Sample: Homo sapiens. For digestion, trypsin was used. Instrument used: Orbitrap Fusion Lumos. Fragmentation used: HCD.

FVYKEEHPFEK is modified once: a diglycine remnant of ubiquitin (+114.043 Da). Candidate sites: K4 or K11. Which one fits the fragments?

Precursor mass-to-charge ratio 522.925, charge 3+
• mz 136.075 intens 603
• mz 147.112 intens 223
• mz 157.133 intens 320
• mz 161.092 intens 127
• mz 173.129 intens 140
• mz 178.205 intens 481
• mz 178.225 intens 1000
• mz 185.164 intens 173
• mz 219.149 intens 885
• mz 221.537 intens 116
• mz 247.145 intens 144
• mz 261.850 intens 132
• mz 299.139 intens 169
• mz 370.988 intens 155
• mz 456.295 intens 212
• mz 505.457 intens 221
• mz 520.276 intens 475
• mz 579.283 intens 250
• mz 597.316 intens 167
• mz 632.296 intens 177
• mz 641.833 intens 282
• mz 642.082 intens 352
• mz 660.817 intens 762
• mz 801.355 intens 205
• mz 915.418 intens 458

The answer is K4, corresponding to FVYK(gg)EEHPFEK. Looking at y1 at 147.112 and y4 at 520.276, the match is with K4, not with K11.

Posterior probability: 0.99
Fragment annotation: {"a2": 219.149, "y9^2": 660.817, "imm. Y": 136.075, "y4": 520.276, "y7": 915.418, "y8^2": 579.283, "y1": 147.112, "b2": 247.145}